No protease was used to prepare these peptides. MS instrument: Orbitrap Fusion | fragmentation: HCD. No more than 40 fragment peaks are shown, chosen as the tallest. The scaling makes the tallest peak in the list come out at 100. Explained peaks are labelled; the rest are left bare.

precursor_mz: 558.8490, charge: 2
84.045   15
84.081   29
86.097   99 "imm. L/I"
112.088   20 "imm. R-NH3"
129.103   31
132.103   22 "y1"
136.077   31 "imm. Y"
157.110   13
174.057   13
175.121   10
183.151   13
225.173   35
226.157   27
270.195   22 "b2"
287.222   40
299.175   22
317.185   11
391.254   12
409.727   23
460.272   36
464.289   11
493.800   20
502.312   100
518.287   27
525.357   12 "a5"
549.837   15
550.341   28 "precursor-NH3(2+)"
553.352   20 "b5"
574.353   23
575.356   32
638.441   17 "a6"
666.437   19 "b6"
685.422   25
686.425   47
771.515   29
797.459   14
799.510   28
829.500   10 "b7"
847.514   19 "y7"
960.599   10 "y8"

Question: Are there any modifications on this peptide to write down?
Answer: No, none to report.

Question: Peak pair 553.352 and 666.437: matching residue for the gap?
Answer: Gap: 113.085 | Match: leucine or isoleucine (L/I) | Residue mass: 113.084

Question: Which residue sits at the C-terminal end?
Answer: Leucine or isoleucine [L/I].

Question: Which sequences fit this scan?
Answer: RLSPVLYRL (99%)

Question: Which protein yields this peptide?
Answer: Immunoglobulin superfamily member 3 (IGSF3, O75054), residues 1057 to 1065.

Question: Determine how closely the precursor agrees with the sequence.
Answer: Theoretical m/z 558.8480; mass error +1.7 ppm.

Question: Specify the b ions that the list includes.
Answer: b2, b5, b6 and b7.